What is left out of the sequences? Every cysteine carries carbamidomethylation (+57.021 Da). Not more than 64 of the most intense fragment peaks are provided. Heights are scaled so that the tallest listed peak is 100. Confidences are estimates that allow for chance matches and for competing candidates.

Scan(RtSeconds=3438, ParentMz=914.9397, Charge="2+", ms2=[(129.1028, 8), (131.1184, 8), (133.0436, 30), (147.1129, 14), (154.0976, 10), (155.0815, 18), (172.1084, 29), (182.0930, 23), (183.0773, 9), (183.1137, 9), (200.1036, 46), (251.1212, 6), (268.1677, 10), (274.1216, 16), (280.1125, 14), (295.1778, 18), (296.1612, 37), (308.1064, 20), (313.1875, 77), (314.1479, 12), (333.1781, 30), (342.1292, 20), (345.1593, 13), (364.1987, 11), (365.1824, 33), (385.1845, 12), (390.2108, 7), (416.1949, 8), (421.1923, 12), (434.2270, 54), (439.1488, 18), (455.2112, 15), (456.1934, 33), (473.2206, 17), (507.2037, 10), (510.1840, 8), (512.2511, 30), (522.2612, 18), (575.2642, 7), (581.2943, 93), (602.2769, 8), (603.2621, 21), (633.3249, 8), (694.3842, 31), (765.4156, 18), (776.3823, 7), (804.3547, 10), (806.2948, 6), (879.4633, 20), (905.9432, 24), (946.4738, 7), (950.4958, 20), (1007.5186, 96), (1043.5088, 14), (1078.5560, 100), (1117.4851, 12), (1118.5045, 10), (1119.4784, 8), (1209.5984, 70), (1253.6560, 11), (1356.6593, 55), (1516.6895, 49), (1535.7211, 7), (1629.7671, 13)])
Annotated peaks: 147.11 -> y1+ | 333.18 -> y3+ | 434.23 -> y4+ | 581.29 -> y5+ | 694.38 -> y6+ | 765.42 -> y7+ | 879.46 -> y8+ | 950.50 -> y9+ | 1007.52 -> y10+ | 1078.56 -> y11+ | 1209.60 -> y12+ | 1356.66 -> y13+ | 1516.69 -> y14+ | 1629.77 -> y15+ | 200.10 -> b2+ | 313.19 -> b3+ | 473.22 -> b4+ | 129.10 -> y1-H2O+ | 182.09 -> b2-H2O+ | 183.08 -> b2-NH3+ | 295.18 -> b3-H2O+ | 296.16 -> b3-NH3+ | 455.21 -> b4-H2O+ | 456.19 -> b4-NH3+ | 602.28 -> b5-H2O+ | 603.26 -> b5-NH3+ | 804.35 -> b7-H2O+ | 1117.49 -> b11-H2O+ | 1535.72 -> b15-H2O+ | 172.11 -> a2+ | 905.94 -> precursor-H2O++ | 274.12 -> internal-LC | 280.11 -> internal-CF-CO | 308.11 -> internal-CF | 314.15 -> internal-AGAN | 345.16 -> internal-ALC | 421.19 -> internal-LCF | 439.15 -> internal-CFM | 510.18 -> internal-CFMA | 133.04 -> immonium C(cam)
Best candidate: QALCFMAGANAIFTGEK - 99%
PTMs: only the fixed ones
Elemental formula: C80H125N21O24S2
Monoisotopic mass: 1827.8648 Da
Precursor mass error: +0.0 ppm
Cleavages seen: 14 of 16
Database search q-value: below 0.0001
Protein: biotin synthase (FUG_LOCUS431632, A0A4E9EF55)
Location: 380-396
Observed mass: 1827.865 Da

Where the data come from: This sample is of Fusarium graminearum origin. Recorded for this sample: extract: stress granule-enriched fraction. Digestion enzyme: trypsin. Instrument used: Q Exactive.